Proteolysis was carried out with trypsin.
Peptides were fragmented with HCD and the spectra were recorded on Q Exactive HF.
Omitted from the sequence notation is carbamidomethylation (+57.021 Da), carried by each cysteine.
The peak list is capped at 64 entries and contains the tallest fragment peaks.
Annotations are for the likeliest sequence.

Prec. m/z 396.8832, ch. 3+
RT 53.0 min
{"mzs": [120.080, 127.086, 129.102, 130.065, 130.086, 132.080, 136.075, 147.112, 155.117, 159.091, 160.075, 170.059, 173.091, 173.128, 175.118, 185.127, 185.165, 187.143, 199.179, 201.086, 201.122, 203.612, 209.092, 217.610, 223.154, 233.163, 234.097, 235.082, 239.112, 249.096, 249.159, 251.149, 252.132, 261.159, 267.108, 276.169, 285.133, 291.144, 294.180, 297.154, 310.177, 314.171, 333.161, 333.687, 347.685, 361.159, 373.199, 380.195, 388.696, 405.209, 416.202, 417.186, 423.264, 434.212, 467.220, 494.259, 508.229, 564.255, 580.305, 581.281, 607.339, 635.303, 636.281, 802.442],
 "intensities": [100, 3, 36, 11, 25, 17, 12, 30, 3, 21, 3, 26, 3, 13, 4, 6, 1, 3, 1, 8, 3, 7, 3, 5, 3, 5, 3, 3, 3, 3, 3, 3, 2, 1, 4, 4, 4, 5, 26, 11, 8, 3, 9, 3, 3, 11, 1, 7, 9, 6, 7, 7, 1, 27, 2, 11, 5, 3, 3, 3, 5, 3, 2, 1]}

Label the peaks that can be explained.
129.102 y1-H2O | 147.112 y1 | 130.086 y1-NH3 | 159.091 imm(W) | 136.075 imm(Y) | 310.177 y2 | 635.303 b5-H2O | 802.442 y6 | 423.264 y3

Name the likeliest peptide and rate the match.
WTVEHIIYK [0.98]

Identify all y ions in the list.
y1, y2, y3 and y6.

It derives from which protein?
DNA mismatch repair protein Mlh1 (Mlh1, Q9JK91), residues 718 to 726.

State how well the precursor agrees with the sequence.
Error in ppm: -5.1 (calculated m/z 396.8852).

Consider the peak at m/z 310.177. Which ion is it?
That's y2 at m/z 310.177, in other words the last 2 residues (YK), charge 1+.